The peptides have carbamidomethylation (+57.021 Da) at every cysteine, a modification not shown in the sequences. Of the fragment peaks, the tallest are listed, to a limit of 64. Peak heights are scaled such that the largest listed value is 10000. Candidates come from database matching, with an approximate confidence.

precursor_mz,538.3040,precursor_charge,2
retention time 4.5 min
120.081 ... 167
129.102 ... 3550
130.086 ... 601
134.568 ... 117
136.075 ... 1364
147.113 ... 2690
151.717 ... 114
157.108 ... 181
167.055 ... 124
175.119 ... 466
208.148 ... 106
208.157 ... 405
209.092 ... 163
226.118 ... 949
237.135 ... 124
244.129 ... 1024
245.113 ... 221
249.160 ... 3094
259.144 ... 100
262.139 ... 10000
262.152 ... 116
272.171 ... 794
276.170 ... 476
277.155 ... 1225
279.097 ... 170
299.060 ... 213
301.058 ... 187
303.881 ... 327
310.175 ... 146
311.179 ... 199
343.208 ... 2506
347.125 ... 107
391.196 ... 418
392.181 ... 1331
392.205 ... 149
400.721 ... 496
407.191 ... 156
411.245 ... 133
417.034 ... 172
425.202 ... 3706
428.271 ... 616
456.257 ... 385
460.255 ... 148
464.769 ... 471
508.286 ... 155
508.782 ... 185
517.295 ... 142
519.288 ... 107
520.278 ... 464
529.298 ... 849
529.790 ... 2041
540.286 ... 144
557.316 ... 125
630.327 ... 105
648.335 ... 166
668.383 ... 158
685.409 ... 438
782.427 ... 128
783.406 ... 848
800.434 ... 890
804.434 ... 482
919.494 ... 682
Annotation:
- 175.119: y1 +R
- 272.171: y2 +P
- 428.271: y3 +R
- 557.316: y4 +E
- 685.409: y5 +K
- 343.208: y5^2+
- 800.434: y6 +D
- 400.721: y6^2+
- 464.769: y7^2+ +K
- 276.170: b2 +FK
- 391.196: b3 +D
- 519.288: b4 +K
- 648.335: b5 +E
- 804.434: b6 +R
- 157.108: y1-H2O
- 411.245: y3-NH3
- 540.286: y4-NH3
- 668.383: y5-NH3
- 782.427: y6-H2O
- 783.406: y6-NH3
- 392.205: y6-NH3^2+
- 456.257: y7-NH3^2+
- 259.144: b2-NH3
- 630.327: b5-H2O
- 529.298: prec-H2O^2+
- 529.790: prec-NH3^2+
- 120.081: immonium F
Leading candidate: FKDKERPR (confidence 0.99)
Mass error: +0.0 ppm
Intensity explained: 29%
Bonds covered: 7 of 7
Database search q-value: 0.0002
Protein: Insulin-degrading enzyme (IDE, P14735)
Protein positions: 424-431
Protein's organism: Homo sapiens
Residues whose order the peaks leave open: none

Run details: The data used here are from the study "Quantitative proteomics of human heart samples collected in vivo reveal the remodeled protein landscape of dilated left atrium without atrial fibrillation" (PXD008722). This sample is of Homo sapiens origin. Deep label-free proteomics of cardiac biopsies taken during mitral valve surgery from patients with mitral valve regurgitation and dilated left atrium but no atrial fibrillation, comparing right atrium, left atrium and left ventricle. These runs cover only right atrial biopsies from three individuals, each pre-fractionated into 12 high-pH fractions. Sample details: material: right atrium biopsy; clinical group: mitral valve regurgitation; fraction: 9. Enzyme: trypsin. Mass spectrometer: Q Exactive. Fragmentation method: HCD.